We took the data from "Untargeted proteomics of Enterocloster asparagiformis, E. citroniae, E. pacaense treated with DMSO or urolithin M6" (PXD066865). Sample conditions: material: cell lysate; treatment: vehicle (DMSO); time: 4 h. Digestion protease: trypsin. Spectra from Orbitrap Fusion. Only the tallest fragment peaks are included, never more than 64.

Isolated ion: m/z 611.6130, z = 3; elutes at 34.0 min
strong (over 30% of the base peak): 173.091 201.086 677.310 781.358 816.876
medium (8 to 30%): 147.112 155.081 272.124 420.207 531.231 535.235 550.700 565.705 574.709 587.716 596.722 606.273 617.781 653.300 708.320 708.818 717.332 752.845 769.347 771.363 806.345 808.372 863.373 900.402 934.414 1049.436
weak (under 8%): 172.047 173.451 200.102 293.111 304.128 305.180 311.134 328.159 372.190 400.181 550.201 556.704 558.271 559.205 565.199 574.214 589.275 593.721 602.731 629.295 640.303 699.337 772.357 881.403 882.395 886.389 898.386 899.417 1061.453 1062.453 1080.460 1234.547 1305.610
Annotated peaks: y1 147.11, y4 420.21, y5 535.24, y6 606.27, y7 677.31, y8 806.35, y9 863.37, y10 934.41, y11 1049.44, y12 2+ 589.28, y13 1234.55, y13 2+ 617.78, y14 1305.61, y14 2+ 653.30, y15 2+ 717.33, y16 2+ 752.85, y17 2+ 781.36, y18 2+ 816.88, y19 2+ 881.40, b2 201.09, b3 272.12, b5 400.18, b10 899.42, y15-H2O 2+ 708.32, y15-NH3 2+ 708.82, y17-H2O 2+ 772.36, y18-NH3 2+ 808.37, b4-H2O 311.13, b10-NH3 882.40, a2 173.09, a5 372.19, internal AQ 200.10, internal AGAQ 328.16
Top hit: AEAGAQAGKDAGEAADSGEK (0.99)
Mods: none
Elemental formula: C72H117N23O33
Calculated monoisotopic mass: 1831.8184 Da
Error: -0.7 ppm
Intensity explained: 71%